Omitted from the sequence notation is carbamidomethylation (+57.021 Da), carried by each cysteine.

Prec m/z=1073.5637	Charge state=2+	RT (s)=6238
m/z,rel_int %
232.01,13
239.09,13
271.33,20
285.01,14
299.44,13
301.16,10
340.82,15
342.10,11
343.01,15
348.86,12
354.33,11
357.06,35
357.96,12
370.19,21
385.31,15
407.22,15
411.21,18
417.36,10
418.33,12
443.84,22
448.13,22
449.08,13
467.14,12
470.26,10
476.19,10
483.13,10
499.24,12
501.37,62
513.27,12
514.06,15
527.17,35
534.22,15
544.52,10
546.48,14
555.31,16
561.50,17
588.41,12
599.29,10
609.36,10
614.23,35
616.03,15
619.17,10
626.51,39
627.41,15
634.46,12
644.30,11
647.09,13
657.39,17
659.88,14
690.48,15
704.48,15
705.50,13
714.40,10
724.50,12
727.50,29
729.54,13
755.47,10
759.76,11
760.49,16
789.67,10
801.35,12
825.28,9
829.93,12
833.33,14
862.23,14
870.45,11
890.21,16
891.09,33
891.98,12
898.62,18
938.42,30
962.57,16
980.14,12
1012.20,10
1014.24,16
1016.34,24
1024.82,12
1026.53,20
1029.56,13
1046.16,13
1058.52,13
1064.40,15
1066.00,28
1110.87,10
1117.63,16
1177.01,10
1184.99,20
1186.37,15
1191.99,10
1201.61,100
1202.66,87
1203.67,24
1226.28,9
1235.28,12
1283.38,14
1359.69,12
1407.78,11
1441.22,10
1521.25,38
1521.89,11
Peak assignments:
- 232.01: y2 +GR
- 501.37: y5 +GPD
- 614.23: y6 +I
- 727.50: y7 +I
- 1201.61: y11
- 357.06: b4
- 470.26: b5 +L
- 527.17: b6 +G
- 626.51: b7 +V
- 499.24: a6
- 1064.40: prec-H2O++
- 357.96: b4 13C
- 627.41: b7 13C
- 1202.66: y11 13C
Shortlist:
* AGIDLGVYGVPETFIIGPDGR [very strong, 99%]
Theoretical neutral mass: 2145.1106 Da; Error: +1.0 ppm; Cleavages seen: 9 of 20; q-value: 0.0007; Observed mass: 2145.113 Da

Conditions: Organism(s): Methylorubrum extorquens PA1. Recorded for this sample: strain: PA1; material: bacterial cells. Peptides were produced with trypsin as the protease. The measurements used Orbitrap Fusion as the mass spectrometer and HCD for fragmentation. MS2 resolution: low (0.5 m/z tolerance).